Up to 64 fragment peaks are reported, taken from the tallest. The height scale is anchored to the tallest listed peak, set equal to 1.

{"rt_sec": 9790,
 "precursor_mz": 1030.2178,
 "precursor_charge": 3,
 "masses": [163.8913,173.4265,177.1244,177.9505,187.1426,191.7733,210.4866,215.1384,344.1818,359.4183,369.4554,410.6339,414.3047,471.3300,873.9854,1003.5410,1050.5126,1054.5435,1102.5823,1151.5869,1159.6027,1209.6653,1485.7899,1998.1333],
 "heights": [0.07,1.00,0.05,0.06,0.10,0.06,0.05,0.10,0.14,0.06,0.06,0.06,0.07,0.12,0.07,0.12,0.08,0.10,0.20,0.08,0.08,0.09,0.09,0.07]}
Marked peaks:
471.33: y4
1209.67: y11
1485.79: y13 +YL
1003.54: y17++
1102.58: y19++ +PT
1159.60: y20++ +N
215.14: b2 +TL
344.18: b3 +E
187.14: a2
Possible peptides:
1. TLEVTLNNPTPYFLYLTAASNFFPVKK	fairly confident
PTMs: none
Monoisotopic mass: 3087.6321 Da
Mass error: -0.2 ppm
Share of listed intensity explained: 35%
Protein match: ABC transporter, substrate-binding protein, family 5 (CLOSTASPAR_05381, C0D7Y4)
Position in protein: 177-203
Species: [Clostridium] asparagiforme
Precursor neutral mass: 3087.632 Da
Order not fixed by the main ion series: T1-L2, V4-N7, P9-T10, P11-L14, Y15-L16, T17-F23, P24-K27

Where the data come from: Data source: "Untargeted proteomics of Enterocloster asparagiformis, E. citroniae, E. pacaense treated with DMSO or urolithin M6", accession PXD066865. Conditions of this sample: material: cell lysate; treatment: vehicle (DMSO); time: 4 h. Digest: trypsin. The measurements were made on Orbitrap Fusion.